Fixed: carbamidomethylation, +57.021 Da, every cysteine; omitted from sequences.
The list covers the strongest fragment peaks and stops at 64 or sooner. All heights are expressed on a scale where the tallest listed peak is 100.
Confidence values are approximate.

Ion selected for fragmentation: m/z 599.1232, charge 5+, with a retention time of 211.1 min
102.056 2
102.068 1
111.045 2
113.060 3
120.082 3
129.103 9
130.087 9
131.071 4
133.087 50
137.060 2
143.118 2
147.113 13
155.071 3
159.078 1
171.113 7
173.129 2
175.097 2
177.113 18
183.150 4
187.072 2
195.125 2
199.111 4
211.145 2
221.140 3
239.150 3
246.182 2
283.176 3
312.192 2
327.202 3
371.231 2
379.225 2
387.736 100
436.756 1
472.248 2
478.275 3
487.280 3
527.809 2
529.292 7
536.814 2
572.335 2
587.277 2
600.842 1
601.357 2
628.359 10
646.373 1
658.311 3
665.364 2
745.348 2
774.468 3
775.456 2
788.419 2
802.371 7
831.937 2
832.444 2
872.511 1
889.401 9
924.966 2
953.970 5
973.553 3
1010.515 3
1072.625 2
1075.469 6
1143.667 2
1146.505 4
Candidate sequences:
#1 TPIAVRFSTVAGESGSADTVRDPRGFAVK (highly likely, 90%)
Modifications: none
Elemental formula: C130H211N39O42
Mass error: +7.4 ppm
Backbone bonds with an ion: 12 of 28
From protein: Catalase (CAT, P04040)
Location: 107-135
Order taken from the database: T1-P2, A4-S8, G15-D22, P23-A27
Annotated peaks: 102.056 = imm E, 120.082 = imm F, 129.103 = y1-H2O+, 130.087 = y1-NH3+, 147.113 = y1+, 159.078 = SA internal, 171.113 = a2+, 183.150 = PI-CO internal, 187.072 = GE internal, 199.111 = b2+, 211.145 = PI internal, 246.182 = y2+, 312.192 = b3+, 379.225 = y7-NH3++, 387.736 = y7++, 436.756 = b8++, 478.275 = b9-H2O++, 487.280 = b9++, 527.809 = b10-H2O++, 529.292 = PRGFA internal, 536.814 = b10++, 572.335 = b11++, 600.842 = b12++, 628.359 = PRGFAV internal, 665.364 = b13++, 774.468 = y7+, 788.419 = y15++, 831.937 = y16++, 832.444 = y16++ 13C, 872.511 = b8+, 924.966 = y18++, 973.553 = b9+, 1072.625 = b10+, 1143.667 = b11+

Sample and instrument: Source organism: Homo sapiens. Experimental condition: material: colorectal tissue, microdissected cells (FFPE); clinical group: cancer. The peptides come from proteins digested with trypsin. Note that fragmentation was by HCD.